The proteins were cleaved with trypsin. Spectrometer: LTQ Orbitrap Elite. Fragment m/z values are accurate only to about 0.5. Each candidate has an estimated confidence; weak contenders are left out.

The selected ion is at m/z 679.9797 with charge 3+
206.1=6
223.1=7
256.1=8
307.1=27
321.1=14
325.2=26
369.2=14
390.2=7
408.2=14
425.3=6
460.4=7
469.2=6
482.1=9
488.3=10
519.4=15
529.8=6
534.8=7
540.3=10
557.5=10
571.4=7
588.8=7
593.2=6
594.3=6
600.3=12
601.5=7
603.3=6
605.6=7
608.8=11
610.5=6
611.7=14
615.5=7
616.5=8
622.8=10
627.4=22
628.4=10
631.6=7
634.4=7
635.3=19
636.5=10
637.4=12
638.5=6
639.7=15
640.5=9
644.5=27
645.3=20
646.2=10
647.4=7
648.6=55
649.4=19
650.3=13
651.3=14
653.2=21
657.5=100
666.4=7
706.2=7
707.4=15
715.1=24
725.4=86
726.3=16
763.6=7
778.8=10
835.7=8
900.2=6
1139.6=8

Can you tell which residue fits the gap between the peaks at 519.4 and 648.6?
They sit 129.2 apart, and that matches glutamate (E) (residue mass 129.0).

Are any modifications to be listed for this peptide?
Yes, the peptide has cyclisation to pyroglutamate on the N-terminus and carbamidomethylation on C9.

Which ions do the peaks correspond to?
519.4 (y5), 648.6 (y6), 460.4 (y8^2), 540.3 (y9^2), 608.8 (y10^2), 657.5 (y11^2), 715.1 (y12^2), 778.8 (y13^2), 835.7 (y14^2), 557.5 (y14^3), 900.2 (y15^2), 369.2 (b3), 482.1 (b4), 610.5 (b5), 725.4 (b6), 223.1 (b2-17), 707.4 (b6-18), 726.3 (b6 iso1)

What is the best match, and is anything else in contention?
  (pyro)-QQELKDPHC(cam)RDEMAAAR (firm)

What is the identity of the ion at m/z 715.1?
m/z 715.1 = y12^2; the last 12 residues (DPHCRDEMAAAR), charge 2+.